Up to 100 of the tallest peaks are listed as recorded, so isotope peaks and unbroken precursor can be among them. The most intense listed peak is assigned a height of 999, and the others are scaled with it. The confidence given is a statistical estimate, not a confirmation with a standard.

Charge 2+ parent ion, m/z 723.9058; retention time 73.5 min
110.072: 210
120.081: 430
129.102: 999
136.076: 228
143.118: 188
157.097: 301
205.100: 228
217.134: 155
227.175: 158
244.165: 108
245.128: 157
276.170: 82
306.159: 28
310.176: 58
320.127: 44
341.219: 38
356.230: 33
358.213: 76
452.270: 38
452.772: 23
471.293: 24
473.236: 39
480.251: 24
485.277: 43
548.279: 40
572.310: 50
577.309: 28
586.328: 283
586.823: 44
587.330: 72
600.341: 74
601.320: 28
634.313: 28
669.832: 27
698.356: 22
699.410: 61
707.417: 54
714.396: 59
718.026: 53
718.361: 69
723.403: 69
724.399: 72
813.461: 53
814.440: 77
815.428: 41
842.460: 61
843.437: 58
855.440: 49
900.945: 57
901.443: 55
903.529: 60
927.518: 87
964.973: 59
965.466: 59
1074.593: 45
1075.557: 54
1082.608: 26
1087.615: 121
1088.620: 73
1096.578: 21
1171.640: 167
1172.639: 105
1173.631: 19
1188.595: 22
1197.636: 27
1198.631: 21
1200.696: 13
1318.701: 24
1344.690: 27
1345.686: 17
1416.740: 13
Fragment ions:
| m/z | ion |
|---|---|
| 310.18 | y2 +YK |
| 473.24 | y3 +Y |
| 572.31 | y4 +V |
| 814.44 | y6 +LE |
| 927.52 | y7 +I |
| 1074.59 | y8 +F |
| 1171.64 | y9 +P |
| 586.33 | y9^2+ |
| 1318.70 | y10 +F |
| 276.17 | b2 +KF |
| 129.10 | y1-18 |
| 577.31 | y9-18^2+ |
| 358.21 | PFI internal |
| 600.34 | PFILE internal |
| 699.41 | PFILEV internal |
| 120.08 | immonium F |
| 136.08 | immonium Y |
| 1172.64 | y9 iso1 |
Candidates, best first:
  KFPFILEVYYK: 99%
PTMs: none; Monoisotopic mass: 1445.7959 Da; Error: +0.8 ppm; Explained intensity: 46%; Cleavages seen: 8 of 10; Protein match: Protein CEBPZOS (Cebpzos, Q8BTE5); Residues: 47-57; Taxon: Mus musculus; Precursor neutral mass: 1445.797 Da

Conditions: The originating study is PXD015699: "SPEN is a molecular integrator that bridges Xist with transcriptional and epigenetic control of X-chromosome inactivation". Biological source: Mus musculus. Sample details: material: nuclear extract; extract: GFP-trap immunoprecipitate. The protein sample was treated with trypsin for digestion. Peptides were fragmented with HCD and the spectra were recorded on Q Exactive HF-X.